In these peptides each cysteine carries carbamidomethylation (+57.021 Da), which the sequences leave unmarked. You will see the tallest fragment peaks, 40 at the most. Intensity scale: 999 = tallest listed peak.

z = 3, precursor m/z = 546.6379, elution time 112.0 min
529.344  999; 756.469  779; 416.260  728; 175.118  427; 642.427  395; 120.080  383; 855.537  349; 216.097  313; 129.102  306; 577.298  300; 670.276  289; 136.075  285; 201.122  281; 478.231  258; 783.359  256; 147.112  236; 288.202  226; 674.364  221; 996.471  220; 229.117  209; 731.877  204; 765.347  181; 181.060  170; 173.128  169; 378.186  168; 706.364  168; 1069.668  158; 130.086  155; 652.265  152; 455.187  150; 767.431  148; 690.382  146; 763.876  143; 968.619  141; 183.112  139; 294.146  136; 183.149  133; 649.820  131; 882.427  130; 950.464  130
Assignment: SQSEHTIVNLLQLR
Confidence in the match: 99%
Chemical formula: C70H120N22O23
Intensity explained: 56%
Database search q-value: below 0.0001
Source protein: GCN1 activator of EIF2AK4 (GCN1, A0A671VNW3)
Residues: 2595-2608
Protein's organism: Sparus aurata
Precursor neutral mass: 1636.892 Da
Order taken from the database: S1-Q2, S3-H5
Labelled peaks:
m/z 529.344: y4
m/z 756.469: y6
m/z 416.260: y3
m/z 175.118: y1
m/z 642.427: y5
m/z 855.537: y7
m/z 216.097: b2
m/z 670.276: b6
m/z 783.359: b7
m/z 288.202: y2
m/z 996.471: b9
m/z 765.347: b7-H2O
m/z 1069.668: y9
m/z 652.265: b6-H2O
m/z 455.187: SEHT internal
m/z 968.619: y8
m/z 882.427: b8
Probable second peptide in the scan: GLGHQVATDALVAMEK/3 at m/z 547.29, with y1 147.112, y4 478.231, y5 577.298, y6 690.382, b10 950.464

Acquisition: In terms of species, the sample is from Sparus aurata. Conditions of this sample: material: skin mucus; treatment: repeated net-handling. The digest was prepared with trypsin. Acquired on Q Exactive.